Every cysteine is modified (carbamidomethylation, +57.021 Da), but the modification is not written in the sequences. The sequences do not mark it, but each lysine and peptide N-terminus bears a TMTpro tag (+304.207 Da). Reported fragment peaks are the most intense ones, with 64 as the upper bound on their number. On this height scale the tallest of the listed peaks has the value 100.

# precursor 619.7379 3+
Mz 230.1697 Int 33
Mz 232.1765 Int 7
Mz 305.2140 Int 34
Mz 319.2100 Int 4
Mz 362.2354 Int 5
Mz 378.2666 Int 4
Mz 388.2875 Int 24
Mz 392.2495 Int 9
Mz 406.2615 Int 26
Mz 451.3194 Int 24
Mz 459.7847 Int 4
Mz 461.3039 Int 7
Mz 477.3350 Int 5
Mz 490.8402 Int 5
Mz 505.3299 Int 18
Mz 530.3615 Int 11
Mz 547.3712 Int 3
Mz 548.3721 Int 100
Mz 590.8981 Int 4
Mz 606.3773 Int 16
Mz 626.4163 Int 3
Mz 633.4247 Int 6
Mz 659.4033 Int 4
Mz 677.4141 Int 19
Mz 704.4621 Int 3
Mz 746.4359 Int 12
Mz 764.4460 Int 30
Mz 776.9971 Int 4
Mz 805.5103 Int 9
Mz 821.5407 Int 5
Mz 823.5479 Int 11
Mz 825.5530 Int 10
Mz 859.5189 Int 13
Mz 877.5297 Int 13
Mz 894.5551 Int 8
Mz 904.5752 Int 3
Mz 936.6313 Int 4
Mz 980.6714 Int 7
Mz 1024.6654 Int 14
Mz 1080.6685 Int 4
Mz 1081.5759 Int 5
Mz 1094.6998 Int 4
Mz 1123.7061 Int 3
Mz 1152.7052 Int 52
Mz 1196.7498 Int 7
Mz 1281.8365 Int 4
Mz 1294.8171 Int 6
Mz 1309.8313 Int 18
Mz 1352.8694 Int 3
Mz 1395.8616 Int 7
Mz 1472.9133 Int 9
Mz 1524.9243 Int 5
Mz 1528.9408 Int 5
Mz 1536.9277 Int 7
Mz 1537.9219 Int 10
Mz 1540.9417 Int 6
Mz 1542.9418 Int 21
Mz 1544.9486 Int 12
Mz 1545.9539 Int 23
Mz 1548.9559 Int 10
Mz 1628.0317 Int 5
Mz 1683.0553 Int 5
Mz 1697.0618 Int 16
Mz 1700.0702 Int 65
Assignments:
mz,ion
451.32,y1 +K
548.37,y2 +P
980.67,y3 +K
490.84,y3^2
590.90,y5^2 +SI
626.42,y6^2 +A
1352.87,y7 +T
406.26,b1 +T
505.33,b2 +V
606.38,b3 +T
677.41,b4 +A
764.45,b5 +S
877.53,b6 +I
1309.83,b7 +K
530.36,y2-H2O
659.40,b4-H2O
746.44,b5-H2O
859.52,b6-H2O
378.27,a1
477.34,a2
1281.84,a7
633.42,int. SIK
704.46,int. ASIK
305.21,tag ion
Top hit: TVTASIKPK
Certainty: 99%
Not ruled out: none
Mods: only the fixed ones
Precursor mass error: +0.1 ppm
Intensity explained: 46%
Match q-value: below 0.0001
Protein: Prolyl 3-hydroxylase 2 (P3h2, Q8CG71)
Measured neutral mass: 1856.192 Da
Residues whose order the peaks leave open: none

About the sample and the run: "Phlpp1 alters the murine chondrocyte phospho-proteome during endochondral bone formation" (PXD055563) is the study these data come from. In terms of species, the sample is from Mus musculus. The sample: material: chondrocytes; extract: total protein (unenriched); fraction: 09. Digestion was done with trypsin. The data come from Orbitrap Fusion Lumos.